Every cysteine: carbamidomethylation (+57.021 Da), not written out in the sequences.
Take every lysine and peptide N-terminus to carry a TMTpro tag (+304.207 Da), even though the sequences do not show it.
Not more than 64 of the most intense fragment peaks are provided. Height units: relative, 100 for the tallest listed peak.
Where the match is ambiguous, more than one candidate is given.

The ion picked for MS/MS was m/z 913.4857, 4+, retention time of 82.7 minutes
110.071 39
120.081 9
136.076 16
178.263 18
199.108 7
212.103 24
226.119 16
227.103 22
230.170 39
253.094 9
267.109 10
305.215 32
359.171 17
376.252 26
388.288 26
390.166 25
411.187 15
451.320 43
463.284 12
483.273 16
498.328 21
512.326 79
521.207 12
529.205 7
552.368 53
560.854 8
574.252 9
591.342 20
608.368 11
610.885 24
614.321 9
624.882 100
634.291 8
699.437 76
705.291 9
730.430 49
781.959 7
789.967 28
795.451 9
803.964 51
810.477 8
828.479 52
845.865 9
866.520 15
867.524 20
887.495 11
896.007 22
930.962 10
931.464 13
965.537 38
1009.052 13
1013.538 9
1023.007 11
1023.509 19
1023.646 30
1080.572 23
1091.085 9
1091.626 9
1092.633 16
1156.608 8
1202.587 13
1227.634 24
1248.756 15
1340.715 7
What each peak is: 110.071 (immonium H), 120.081 (immonium F), 136.076 (immonium Y), 199.108 (int(PE-CO)), 212.103 (int(PN)), 226.119 (int(PQ)), 227.103 (int(PE)), 253.094 (int(DH)), 267.109 (int(HE)), 305.215 (whole tag), 359.171 (int(PNF)), 376.252 (b1), 390.166 (int(PEY)), 411.187 (int(PSPE)), 451.320 (y1), 463.284 (b2), 483.273 (y5 2+), 512.326 (b4 2+), 521.207 (int(PEYM)), 529.205 (int(FDHE)), 552.368 (y2), 560.854 (b5 2+), 574.252 (int(PSPEY)), 591.342 (b3), 614.321 (y7 2+), 624.882 (b6 2+), 634.291 (int(PEYMI)), 699.437 (y3), 705.291 (int(PSPEYM)), 730.430 (b8 2+), 795.451 (b9-NH3 2+), 803.964 (b9 2+), 810.477 (y4-H2O), 828.479 (y4), 887.495 (b11-NH3 2+), 896.007 (b11 2+), 930.962 (y12 2+), 931.464 (y12 2+ iso1), 965.537 (y5), 1009.052 (b13 2+), 1023.007 (y14 2+), 1023.509 (y14 2+ iso1), 1023.646 (b4), 1080.572 (y6), 1227.634 (y7), 1248.756 (b6), 1340.715 (y8)
Peptide call: ASQKPQPNFPSPEYMIFDHEFTK (99%)
Precursor mass error: +2.1 ppm
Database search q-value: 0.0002
Source protein: General vesicular transport factor p115 (Uso1, Q9Z1Z0)
Residues: 593-615

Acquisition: The material is from Mus musculus. Experimental condition: material: heart. Proteins were cut into peptides with trypsin. Fragmentation was carried out by HCD, with Orbitrap Fusion Lumos as the instrument.